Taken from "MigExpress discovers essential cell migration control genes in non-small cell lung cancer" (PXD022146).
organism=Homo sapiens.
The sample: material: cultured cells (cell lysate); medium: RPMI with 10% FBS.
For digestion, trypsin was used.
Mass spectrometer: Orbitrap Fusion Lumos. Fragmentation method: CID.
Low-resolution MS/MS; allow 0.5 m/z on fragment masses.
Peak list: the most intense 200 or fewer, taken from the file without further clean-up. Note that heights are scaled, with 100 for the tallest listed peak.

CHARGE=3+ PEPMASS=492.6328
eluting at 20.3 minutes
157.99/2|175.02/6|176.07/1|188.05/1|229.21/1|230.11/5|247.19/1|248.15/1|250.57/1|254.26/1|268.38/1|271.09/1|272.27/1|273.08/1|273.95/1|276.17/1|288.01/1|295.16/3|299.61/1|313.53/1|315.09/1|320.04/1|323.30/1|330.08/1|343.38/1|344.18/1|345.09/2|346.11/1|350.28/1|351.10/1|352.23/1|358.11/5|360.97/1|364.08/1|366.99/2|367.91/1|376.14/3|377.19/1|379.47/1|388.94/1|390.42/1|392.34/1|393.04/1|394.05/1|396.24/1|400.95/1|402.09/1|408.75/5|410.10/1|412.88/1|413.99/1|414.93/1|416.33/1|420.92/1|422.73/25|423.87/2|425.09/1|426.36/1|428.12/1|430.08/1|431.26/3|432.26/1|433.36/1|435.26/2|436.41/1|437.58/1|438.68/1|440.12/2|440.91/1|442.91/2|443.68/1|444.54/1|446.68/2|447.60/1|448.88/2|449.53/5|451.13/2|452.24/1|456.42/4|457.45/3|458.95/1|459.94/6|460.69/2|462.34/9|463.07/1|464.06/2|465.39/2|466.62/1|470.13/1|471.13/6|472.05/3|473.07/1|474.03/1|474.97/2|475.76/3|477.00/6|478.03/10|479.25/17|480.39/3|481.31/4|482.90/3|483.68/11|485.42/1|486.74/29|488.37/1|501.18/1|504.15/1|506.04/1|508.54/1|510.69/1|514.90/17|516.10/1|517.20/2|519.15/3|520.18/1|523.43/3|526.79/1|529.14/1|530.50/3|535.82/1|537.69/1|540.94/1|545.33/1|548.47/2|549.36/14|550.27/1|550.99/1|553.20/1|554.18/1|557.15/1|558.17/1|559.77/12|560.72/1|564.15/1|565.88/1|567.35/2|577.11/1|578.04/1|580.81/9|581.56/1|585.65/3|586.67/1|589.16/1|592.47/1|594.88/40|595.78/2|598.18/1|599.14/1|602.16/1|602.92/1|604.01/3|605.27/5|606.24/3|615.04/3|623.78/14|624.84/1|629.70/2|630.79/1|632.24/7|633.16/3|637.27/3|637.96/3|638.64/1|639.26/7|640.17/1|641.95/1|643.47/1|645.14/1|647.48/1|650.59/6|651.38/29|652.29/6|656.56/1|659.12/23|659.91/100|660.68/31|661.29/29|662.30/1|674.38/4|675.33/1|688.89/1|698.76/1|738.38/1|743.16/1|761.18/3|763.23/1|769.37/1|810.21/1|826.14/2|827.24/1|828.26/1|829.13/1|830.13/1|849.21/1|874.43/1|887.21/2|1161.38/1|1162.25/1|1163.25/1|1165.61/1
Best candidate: (+229.16)-QK(+229.16)ELAC(+57.02)LR
Conf.: confident
PTMs: a TMT 6/10/11-plex tag on the N-terminus, a TMT 6/10/11-plex tag on K2 and carbamidomethylation on C6
Molecular formula: C58[13C]8H116N16[15N]2O17S
Bond coverage: 6 of 7
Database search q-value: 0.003
Source protein: Anillin (ANLN, Q9NQW6)
Labelled peaks: [(175.02, "y1"), (519.15, "y4"), (632.24, "y5"), (559.77, "y7++"), (422.73, "b3++"), (479.25, "b4++"), (514.90, "b5++"), (594.88, "b6++"), (651.38, "b7++"), (431.26, "y3-NH3"), (486.74, "parent-H2O+++"), (432.26, "y3-NH3 iso1"), (520.18, "y4 iso1"), (633.16, "y5 iso1")]